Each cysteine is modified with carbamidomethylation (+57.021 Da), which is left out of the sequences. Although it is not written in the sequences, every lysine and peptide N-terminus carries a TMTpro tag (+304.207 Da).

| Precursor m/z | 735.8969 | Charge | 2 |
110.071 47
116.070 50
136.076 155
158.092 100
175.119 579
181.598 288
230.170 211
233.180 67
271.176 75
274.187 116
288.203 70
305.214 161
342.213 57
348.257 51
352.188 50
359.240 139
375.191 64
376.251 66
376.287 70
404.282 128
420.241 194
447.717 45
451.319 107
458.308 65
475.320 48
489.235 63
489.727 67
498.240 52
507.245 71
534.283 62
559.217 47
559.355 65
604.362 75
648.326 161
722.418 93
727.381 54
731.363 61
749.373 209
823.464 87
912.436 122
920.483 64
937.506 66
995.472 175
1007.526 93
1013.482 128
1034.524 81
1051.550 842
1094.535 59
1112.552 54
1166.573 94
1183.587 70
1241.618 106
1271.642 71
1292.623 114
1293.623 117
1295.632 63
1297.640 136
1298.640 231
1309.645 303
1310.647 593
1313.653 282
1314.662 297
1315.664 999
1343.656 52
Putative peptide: DNNTYTVALR
Assignment confidence: 0.99
Elemental formula: C57[13C]7H104N16[15N]2O21
Calculated monoisotopic mass: 1469.7799 Da
Mass error: -0.4 ppm
Matched intensity: 43%
Backbone bonds with an ion: 9 of 9
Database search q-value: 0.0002
Protein: Acetyl-coenzyme A thioesterase (Acot12, Q9DBK0)
Position in protein: 464-473
Observed mass: 1469.779 Da
Peaks accounted for:
175.119 y1
288.203 y2
359.240 y3
458.308 y4
559.355 y5
722.418 y6
823.464 y7
937.506 y8
1051.550 y9
420.241 b1
534.283 b2
648.326 b3
749.373 b4
912.436 b5
1013.482 b6
1112.552 b7
1183.587 b8
158.092 y1-NH3
271.176 y2-NH3
342.213 y3-NH3
920.483 y8-NH3
1034.524 y9-NH3
731.363 b4-H2O
995.472 b6-H2O
1094.535 b7-H2O
727.381 precursor-NH3^2+
136.076 immonium Y
305.214 whole tag

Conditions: The sample was sourced from Mus musculus. A TMTpro 16-plex reference sample built from liver proteomes of eight genetically divergent mouse strains serves as a standard to measure reporter-ion interference, using peptides carrying strain-specific missense variants. The same mixed standard was injected in triplicate with three acquisition methods (high-resolution MS2, SPS-MS3, real-time-search MS3), each with and without FAIMS ion mobility. Recorded for this sample: material: liver; mixed channels: liver from 8 mouse strains (129S1/SvImJ, A/J, C57BL/6J, CAST/EiJ, NOD/ShiLtJ, NZO/HlLtJ, PWK/PhJ, WSB/EiJ). Enzyme used for proteolysis: trypsin. Fragmentation: HCD; instrument: Orbitrap Eclipse.